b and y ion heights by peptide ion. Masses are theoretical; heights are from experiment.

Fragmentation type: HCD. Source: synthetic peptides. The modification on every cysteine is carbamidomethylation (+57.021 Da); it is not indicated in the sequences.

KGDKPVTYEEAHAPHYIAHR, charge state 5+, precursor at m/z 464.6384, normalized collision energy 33
(156.5926;2) = y2++
(175.1190;69) = y1
(186.1237;3) = b2
(192.1111;1) = y3++
(248.6532;6) = y4++
(263.6528;2) = b5++
(301.1506;8) = b3
(312.1779;16) = y2
(313.1870;6) = b6++
(330.1848;15) = y5++
(363.7109;2) = b7++
(367.8615;7) = y9+++
(383.2150;100) = y3
(391.5406;7) = y10+++
(398.7143;23) = y6++
(429.2456;16) = b4
(445.2425;6) = b8++
(447.2407;22) = y7++
(452.5579;5) = b12+++
(476.2369;6) = b13+++
(482.7592;12) = y8++
(496.2990;60) = y4
(508.5878;2) = b14+++
(509.7638;2) = b9++
(531.9234;8) = y13+++
(551.2887;15) = y9++
(554.2741;10) = b15+++
(565.6060;9) = y14+++
(574.2852;8) = b10++
(586.8073;11) = y10++
(609.8037;5) = b11++
(630.9797;3) = y16+++
(651.3286;8) = y11++
(659.3624;25) = y5
(678.3331;4) = b12++
(713.8517;8) = b13++
(715.8499;15) = y12++
(762.3781;3) = b14++
(796.4213;5) = y6
(797.3815;7) = y13++
(847.9053;5) = y14++
(893.4741;22) = y7
(964.5112;4) = y8

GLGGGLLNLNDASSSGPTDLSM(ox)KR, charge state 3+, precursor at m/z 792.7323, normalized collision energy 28
(171.1128;23) = b2
(175.1190;6) = y1
(228.1343;19) = b3
(285.1557;21) = b4
(325.6863;4) = y5++
(342.1772;14) = b5
(450.2493;4) = y3
(455.2613;24) = b6
(482.2500;9) = y8++
(510.7608;10) = y9++
(537.2814;6) = y4
(554.2768;7) = y10++
(568.3453;12) = b7
(597.7928;6) = y11++
(641.3088;10) = y12++
(650.3654;13) = y5
(676.8274;16) = y13++
(682.3882;4) = b8
(734.3408;14) = y14++
(765.3923;6) = y6
(791.3623;59) = y15++
(795.4723;3) = b9
(847.9044;48) = y16++
(866.4400;3) = y7
(904.9258;100) = y17++
(961.4678;95) = y18++
(963.4928;11) = y8
(1018.0099;12) = y19++
(1020.5143;12) = y9
(1024.5422;2) = b11
(1046.5206;16) = y20++
(1075.0314;11) = y21++
(1103.5421;55) = y22++
(1107.5463;7) = y10
(1194.5784;6) = y11
(1281.6104;8) = y12
(1352.6475;5) = y13
(1467.6744;3) = y14
(1581.7173;2) = y15

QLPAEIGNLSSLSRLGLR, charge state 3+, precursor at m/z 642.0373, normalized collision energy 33
(175.1190;3) = y1
(242.1499;6) = b2
(339.2027;1) = b3
(345.2245;1) = y3
(407.7665;1) = y7++
(451.2825;1) = y8++
(458.3085;1) = y4
(494.7986;1) = y9++
(551.3406;1) = y10++
(608.3621;2) = y11++
(636.8727;22) = y12++
(693.4148;19) = y13++
(701.4417;1) = y6
(709.3879;1) = b7
(757.9361;17) = y14++
(793.4547;17) = y15++
(841.9810;100) = y16++
(898.5231;1) = y17++
(901.5578;1) = y8
(988.5898;1) = y9
(1272.7383;1) = y12

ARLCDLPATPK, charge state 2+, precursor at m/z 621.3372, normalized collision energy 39
(147.1128;34) = y1
(228.1455;4) = b2
(244.1656;68) = y2
(308.6472;2) = b5++
(341.2296;4) = b3
(345.2133;7) = y3
(365.1892;2) = b6++
(413.7156;2) = b7++
(616.2872;100) = b5
(729.3712;49) = b6
(897.4611;17) = b8
(998.5088;11) = b9